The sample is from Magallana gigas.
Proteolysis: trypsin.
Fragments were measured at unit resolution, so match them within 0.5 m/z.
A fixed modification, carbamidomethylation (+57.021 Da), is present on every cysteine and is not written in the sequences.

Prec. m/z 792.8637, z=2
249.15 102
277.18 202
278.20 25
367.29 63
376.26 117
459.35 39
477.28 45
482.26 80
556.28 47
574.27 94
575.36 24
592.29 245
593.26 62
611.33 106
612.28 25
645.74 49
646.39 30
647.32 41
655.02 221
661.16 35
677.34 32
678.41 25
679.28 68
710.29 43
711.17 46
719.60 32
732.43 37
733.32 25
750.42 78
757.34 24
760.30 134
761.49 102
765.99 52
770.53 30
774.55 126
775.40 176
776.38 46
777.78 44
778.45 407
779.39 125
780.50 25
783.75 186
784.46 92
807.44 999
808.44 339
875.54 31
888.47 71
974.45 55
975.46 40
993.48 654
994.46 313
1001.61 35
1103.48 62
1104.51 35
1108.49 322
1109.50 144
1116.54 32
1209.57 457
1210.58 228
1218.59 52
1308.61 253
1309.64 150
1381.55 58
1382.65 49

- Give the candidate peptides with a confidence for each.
  1) FEVTDWPVEDYGK - 0.99

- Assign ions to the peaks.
  367.29 = y3 +YGK, 482.26 = y4 +D, 611.33 = y5 +E, 807.44 = y7 +PV, 993.48 = y8 +W, 1108.49 = y9 +D, 1209.57 = y10 +T, 1308.61 = y11 +V, 655.02 = y11 2+, 719.60 = y12 2+ +E, 277.18 = b2 +FE, 376.26 = b3 +V, 477.28 = b4 +T, 592.29 = b5 +D, 778.45 = b6 +W, 875.54 = b7 +P, 974.45 = b8 +V, 1103.48 = b9 +E, 1218.59 = b10 +D, 1381.55 = b11 +Y, 459.35 = b4-H2O, 574.27 = b5-H2O, 760.30 = b6-H2O, 249.15 = a2, 750.42 = a6, 783.75 = precursor-H2O 2+, 575.36 = b5-H2O 13C, 612.28 = y5 13C, 779.39 = b6 13C, 808.44 = y7 13C, 994.46 = y8 13C, 1104.51 = b9 13C, 1109.50 = y9 13C, 1210.58 = y10 13C, 1309.64 = y11 13C, 1382.65 = b11 13C

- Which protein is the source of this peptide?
  Actin-modulator (A0A8W8LQ59), residues 56 to 68 (other genes whose proteins hold it: 1).

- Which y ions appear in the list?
  y3, y4, y5, y7, y8, y9, y10, y11 and y12.